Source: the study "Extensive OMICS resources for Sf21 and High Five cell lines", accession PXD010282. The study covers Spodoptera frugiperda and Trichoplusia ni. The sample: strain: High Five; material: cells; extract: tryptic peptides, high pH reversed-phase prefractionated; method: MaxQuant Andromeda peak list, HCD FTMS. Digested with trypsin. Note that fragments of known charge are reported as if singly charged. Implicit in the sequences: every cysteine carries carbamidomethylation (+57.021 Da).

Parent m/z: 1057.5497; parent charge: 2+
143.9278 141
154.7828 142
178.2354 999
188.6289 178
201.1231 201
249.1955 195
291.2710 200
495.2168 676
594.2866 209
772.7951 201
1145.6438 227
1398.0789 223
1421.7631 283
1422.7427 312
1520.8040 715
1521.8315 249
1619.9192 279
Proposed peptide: DIEHVVFEEKPVIQEFR, 90%
Modifications: none | Chemical formula: C97H148N24O29 | Protein's organism: Trichoplusia ni | Measured neutral mass: 2113.085 Da
Fragment annotation: 1145.6438 y9, 1421.7631 y11, 1520.8040 y12, 495.2168 b4, 594.2866 b5, 1422.7427 b12, 201.1231 a2